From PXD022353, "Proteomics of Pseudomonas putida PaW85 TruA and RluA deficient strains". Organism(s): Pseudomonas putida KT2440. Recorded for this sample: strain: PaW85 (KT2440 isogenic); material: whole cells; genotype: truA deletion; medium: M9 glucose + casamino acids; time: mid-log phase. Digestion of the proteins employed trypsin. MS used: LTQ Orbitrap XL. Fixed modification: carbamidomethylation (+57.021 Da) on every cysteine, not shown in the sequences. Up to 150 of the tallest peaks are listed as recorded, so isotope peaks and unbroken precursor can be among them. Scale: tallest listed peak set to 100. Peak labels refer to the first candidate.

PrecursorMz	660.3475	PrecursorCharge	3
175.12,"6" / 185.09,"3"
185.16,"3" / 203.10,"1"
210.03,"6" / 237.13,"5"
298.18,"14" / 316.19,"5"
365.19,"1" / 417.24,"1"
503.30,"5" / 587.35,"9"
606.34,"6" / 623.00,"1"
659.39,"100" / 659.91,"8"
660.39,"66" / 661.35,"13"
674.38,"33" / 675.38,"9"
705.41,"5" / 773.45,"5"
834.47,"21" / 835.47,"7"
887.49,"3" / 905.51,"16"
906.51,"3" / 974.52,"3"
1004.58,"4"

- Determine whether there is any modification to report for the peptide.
  No reportable modification.

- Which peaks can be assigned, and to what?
    175.12 y1
  237.13 b2
  365.19 b3
  417.24 y3
  587.35 y5
  606.34 b5
  674.38 y6
  675.38 y6 13C
  705.41 b6
  773.45 y7
  887.49 y8
  974.52 y9

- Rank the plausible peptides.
  VHQLQVGDQSNVSGILER - secure

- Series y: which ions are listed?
  y1, y3, y5, y6, y7, y8 and y9.